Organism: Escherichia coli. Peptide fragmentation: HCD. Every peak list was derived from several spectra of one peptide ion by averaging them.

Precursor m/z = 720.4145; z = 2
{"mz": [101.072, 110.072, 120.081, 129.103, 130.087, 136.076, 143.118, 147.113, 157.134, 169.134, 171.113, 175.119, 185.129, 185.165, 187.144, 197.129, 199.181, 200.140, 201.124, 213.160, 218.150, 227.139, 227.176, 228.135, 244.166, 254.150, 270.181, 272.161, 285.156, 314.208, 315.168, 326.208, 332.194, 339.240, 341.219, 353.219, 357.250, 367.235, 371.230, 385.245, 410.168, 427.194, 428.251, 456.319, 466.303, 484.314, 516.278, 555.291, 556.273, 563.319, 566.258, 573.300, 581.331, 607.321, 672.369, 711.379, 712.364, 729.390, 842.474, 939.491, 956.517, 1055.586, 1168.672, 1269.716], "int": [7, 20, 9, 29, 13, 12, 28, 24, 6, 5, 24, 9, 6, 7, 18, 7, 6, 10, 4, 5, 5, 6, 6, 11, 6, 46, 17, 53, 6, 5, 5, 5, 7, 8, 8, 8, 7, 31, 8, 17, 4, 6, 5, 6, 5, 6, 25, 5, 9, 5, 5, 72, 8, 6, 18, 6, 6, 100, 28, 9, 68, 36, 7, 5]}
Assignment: GITLVNIGVGPSNAK (near certain)
Mods: none
Chemical formula: C63H110N18O20
Bond coverage: 12 of 14
Source protein: AMP nucleosidase (amn, P0AE12)
Residues: 272-286
Taxon: Escherichia coli
Peaks accounted for: 147.113 is y1 +K | 218.150 is y2 +A | 332.194 is y3 +N | 516.278 is y5 +PS | 573.300 is y6 +G | 672.369 is y7 +V | 729.390 is y8 +G | 842.474 is y9 +I | 956.517 is y10 +N | 1055.586 is y11 +V | 1168.672 is y12 +L | 1269.716 is y13 +T | 171.113 is b2 +GI | 272.161 is b3 +T | 385.245 is b4 +L | 484.314 is b5 +V | 129.103 is y1-H2O | 130.087 is y1-NH3 | 200.140 is y2-H2O | 201.124 is y2-NH3 | 315.168 is y3-NH3 | 555.291 is y6-H2O | 556.273 is y6-NH3 | 711.379 is y8-H2O | 712.364 is y8-NH3 | 939.491 is y10-NH3 | 254.150 is b3-H2O | 367.235 is b4-H2O | 466.303 is b5-H2O | 581.331 is b6-NH3 | 143.118 is a2 | 244.166 is a3 | 357.250 is a4 | 456.319 is a5 | 185.165 is int. LV-CO | 213.160 is int. LV | 228.135 is int. NI | 270.181 is int. IGV | 285.156 is int. NIG | 314.208 is int. TLV | 428.251 is int. TLVN